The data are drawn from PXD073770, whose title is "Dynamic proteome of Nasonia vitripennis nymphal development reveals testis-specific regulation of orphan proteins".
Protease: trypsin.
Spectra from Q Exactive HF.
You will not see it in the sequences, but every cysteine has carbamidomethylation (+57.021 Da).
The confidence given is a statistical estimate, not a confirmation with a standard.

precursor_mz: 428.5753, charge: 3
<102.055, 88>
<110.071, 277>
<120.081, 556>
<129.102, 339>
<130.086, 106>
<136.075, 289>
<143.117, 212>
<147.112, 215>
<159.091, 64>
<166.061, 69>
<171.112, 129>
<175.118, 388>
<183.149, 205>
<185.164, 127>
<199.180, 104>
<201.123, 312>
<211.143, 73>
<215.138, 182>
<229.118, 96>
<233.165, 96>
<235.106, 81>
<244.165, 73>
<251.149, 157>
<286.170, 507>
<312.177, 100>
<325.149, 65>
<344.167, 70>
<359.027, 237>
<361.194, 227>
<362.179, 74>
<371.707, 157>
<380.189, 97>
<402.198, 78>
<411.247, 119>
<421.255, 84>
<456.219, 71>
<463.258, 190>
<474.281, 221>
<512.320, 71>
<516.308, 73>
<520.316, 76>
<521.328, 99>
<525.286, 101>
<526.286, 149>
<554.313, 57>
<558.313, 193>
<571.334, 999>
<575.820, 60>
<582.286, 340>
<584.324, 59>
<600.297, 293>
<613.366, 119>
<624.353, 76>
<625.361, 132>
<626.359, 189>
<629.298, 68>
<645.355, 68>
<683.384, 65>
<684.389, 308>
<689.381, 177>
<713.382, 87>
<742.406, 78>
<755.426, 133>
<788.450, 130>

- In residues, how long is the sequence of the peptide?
  Number of residues: 11.

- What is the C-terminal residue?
  That is arginine (R).

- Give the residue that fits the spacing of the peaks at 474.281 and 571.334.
  A difference of 97.053 is observed; it matches proline (P), residue mass 97.053.

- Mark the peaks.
  175.118  y1 +R
361.194  y2 +W
474.281  y3 +I
571.334  y4 +P
286.170  y4^2
402.198  b4
600.297  b6 +PT
713.382  b7 +I
344.167  y2-NH3
582.286  b6-H2O
102.055  imm. E
159.091  imm. W

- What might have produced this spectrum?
  KESGPTIPIWR (prob. 0.99)

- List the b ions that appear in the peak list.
  b4, b6 and b7.